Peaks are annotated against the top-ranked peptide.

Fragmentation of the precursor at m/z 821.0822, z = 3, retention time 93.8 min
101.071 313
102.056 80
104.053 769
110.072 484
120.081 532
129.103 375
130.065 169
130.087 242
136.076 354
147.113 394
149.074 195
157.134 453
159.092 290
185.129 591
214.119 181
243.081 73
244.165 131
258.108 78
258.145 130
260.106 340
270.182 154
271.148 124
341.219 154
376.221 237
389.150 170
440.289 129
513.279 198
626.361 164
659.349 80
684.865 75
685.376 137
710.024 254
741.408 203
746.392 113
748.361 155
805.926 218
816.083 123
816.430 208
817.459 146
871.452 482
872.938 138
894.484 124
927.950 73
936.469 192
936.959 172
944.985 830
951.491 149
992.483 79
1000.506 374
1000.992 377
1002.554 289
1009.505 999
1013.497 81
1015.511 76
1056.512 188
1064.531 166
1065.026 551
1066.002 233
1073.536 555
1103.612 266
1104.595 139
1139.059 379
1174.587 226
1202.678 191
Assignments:
147.113 y1 +K
376.221 y3 +TQ
513.279 y4 +H
626.361 y5 +L
684.865 y11^2
741.408 y12^2 +I
805.926 y13^2 +E
871.452 y14^2 +M
944.985 y15^2 +F
1009.505 y16^2 +E
1073.536 y17^2 +Q
1139.059 y18^2 +M
185.129 b2 +LA
129.103 y1-18
130.087 y1-17
258.145 y2-17
936.469 y15-17^2
1000.506 y16-18^2
1000.992 y16-17^2
1064.531 y17-18^2
1065.026 y17-17^2
157.134 a2
258.108 QE internal
260.106 MQ internal
389.150 MQE internal
101.071 imm(Q)
102.056 imm(E)
104.053 imm(M)
110.072 imm(H)
120.081 imm(F)
Putative peptide: LAMQEFMEINERLTELHTQK [confident, 99%]
Modifications: none; Monoisotopic mass: 2460.2141 Da; Matched intensity: 66%; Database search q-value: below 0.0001; Organism: Mus musculus; Observed mass: 2460.225 Da
Probably mixed in: GLVAVVTGGASGLGLATAK (2+), giving b3 270.182, b4 341.219, b5 440.289, y12 1002.554, y13 1103.612, y14 1202.678

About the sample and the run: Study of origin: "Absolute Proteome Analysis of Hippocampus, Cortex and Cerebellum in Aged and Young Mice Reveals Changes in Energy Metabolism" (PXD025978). The sample was obtained from Mus musculus. The proteins underwent trypsin digestion. Data were collected with HCD fragmentation on Q Exactive HF.